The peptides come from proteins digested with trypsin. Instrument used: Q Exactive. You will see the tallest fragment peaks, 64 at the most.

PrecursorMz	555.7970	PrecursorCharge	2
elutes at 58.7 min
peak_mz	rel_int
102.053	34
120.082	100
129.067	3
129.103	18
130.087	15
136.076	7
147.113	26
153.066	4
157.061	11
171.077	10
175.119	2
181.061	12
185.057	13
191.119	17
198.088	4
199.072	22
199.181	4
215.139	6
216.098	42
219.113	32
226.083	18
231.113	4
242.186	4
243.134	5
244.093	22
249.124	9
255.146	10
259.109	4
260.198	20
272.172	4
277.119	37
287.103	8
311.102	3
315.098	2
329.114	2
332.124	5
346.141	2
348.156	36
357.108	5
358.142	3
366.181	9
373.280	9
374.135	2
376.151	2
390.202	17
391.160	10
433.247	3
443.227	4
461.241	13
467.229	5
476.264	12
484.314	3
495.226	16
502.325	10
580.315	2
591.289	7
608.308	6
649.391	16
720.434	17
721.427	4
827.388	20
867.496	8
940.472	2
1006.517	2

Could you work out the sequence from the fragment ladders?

Given a precursor m/z of 555.7970 and a charge of 2+, the neutral mass equals 1109.579 Da.

Reading the y ions from the C-terminus, with water plus a proton (19.018) as the start:
y1 147.113: +128.095 = K
y2 260.198: +113.085 = L/I
y3 373.280: +113.082 = L/I
y4 502.325: +129.045 = E
y5 649.391: +147.066 = F
y6 720.434: +71.043 = A
y7 867.496: +147.062 = F
MH+ minus the last y ion: 243.09 = possibly D + Q, or E + N, or G + W (order not shown)

With a proton (1.007) as the starting point, the b ladder from the N-terminus reads:
b2 244.093: +243.086 = possibly D + Q, or E + N, or G + W (order not shown)
b3 391.160: +147.067 = F

Partial sequence: [243.086 Da]FAFELLK. Read L as L or I.

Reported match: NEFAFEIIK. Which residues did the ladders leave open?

243.086: NE, 243.086 by calculation
Whole peptide: calculated 1109.576 Da, measured 1109.579.

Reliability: 99%
Peak annotations:
F immonium	120.08
y1-H2O	129.10
y1-NH3	130.09
y1	147.11
int. FA-CO	191.12
int. EI-CO	215.14
a2	216.10
int. FA	219.11
b2-H2O	226.08
y2-H2O	242.19
int. EI	243.13
b2	244.09
int. EF-CO	249.12
int. EF-H2O	259.11
y2	260.20
int. EF	277.12
int. EFA	348.16
int. FAF	366.18
y3	373.28
b3-NH3	374.14
int. FEI	390.20
b3	391.16
int. AFEI	461.24
y4-H2O	484.31
int. EFAF	495.23
y4	502.33
y5	649.39
y6	720.43
y7	867.50